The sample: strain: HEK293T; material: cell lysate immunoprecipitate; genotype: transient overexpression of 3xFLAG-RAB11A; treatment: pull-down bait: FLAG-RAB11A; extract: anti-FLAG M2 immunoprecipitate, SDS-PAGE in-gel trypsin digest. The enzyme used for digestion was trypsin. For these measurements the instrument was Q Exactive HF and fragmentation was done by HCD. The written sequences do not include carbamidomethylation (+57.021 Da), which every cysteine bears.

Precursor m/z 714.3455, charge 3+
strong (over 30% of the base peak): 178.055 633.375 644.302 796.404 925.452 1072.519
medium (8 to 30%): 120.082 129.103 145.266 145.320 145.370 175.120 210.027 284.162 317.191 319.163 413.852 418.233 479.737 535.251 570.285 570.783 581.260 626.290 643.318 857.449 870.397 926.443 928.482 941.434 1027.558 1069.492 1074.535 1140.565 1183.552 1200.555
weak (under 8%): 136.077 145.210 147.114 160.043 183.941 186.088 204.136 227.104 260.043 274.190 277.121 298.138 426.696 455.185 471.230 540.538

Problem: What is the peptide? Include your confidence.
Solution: EKDRDPEAQFEM(diox)PYVVR
Confidence in the match: 90%
Alternatives: none found

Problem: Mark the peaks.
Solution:
175.120: y1
274.190: y2
633.375: y5
317.191: y5++
796.404: y6
925.452: y7
1072.519: y8
644.302: b5
870.397: b7
941.434: b8
1069.492: b9
535.251: b9++
1183.552: y9-NH3
626.290: b5-H2O
426.696: b7-H2O++
227.104: int PE
277.121: int FE
120.082: immonium F
136.077: immonium Y

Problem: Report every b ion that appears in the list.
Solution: b5, b7, b8 and b9.